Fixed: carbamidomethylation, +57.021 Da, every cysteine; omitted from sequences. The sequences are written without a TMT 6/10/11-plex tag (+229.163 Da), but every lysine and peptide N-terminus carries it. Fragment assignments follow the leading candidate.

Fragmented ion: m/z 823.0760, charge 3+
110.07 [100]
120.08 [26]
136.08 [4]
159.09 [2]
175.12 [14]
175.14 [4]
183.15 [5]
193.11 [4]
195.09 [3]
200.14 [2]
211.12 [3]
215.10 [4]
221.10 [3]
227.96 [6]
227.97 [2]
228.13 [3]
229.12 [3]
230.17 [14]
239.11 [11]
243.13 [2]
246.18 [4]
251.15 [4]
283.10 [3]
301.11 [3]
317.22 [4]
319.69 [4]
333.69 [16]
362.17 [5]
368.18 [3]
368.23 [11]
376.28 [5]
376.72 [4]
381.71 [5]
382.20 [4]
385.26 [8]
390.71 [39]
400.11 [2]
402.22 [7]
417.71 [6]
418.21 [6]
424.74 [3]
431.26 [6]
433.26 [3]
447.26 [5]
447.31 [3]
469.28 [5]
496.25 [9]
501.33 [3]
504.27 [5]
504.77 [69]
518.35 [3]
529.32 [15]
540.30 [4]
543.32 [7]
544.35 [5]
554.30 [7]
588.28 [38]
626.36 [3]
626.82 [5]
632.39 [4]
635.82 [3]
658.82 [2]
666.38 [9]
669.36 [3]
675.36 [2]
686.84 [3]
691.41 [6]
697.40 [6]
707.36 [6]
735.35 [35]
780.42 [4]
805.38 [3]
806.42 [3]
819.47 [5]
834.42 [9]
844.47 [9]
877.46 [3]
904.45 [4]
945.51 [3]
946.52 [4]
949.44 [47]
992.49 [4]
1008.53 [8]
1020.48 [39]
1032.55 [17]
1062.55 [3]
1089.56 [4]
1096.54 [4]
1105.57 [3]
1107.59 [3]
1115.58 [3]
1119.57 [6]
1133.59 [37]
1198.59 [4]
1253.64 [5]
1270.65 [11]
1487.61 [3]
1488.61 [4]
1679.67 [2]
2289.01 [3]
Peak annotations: 175.12: y(1)+, 385.26: y(3)+, 543.32: y(5)+, 1096.54: y(10)+, 402.22: b(2)+, 588.28: b(4)+, 735.35: b(5)+, 834.42: b(6)+, 949.44: b(7)+, 1020.48: b(8)+, 635.82: b(10)++, 368.23: y(3)-NH3+, 469.28: y(4)-NH3+, 626.36: y(6)-CH4SO+, 697.40: y(7)-CH4SO+, 844.47: y(8)-CH4SO+, 945.51: y(9)-CH4SO+, 992.49: y(9)-NH3+, 496.25: y(9)-H2O++, 1032.55: y(10)-CH4SO+, 1133.59: y(11)-CH4SO+, 1270.65: y(12)-CH4SO+, 658.82: y(12)-H2O++, 707.36: a(5)+, 806.42: a(6)+, 211.12: int HT-CO, 215.10: int VD, 221.10: int HT-H2O, 239.11: int HT, 251.15: int IH, 362.17: int DFV, 110.07: imm(H), 120.08: imm(F), 230.17: tag ion
Putative peptide: GDADFVDAIHTSTFAM[Oxidation]GTPIR - 99%
Mods: oxidation on M16
Molecular formula: C105[13C]4H168N27[15N]O35S
Theoretical neutral mass: 2466.2052 Da
Error: +0.4 ppm
Explained intensity: 57%
Backbone bonds with an ion: 11 of 20
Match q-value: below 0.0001

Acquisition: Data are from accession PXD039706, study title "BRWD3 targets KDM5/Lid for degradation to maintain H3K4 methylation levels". Species of origin: Drosophila melanogaster. The sample: material: embryos; time: 18-24 h after egg laying; extract: anti-HA immunoprecipitation; mixed conditions: BRWD3-HA IP and Oregon-R control IP, 3 replicates each. Protease used: trypsin. Fragment spectra were generated by HCD and measured on Orbitrap Fusion.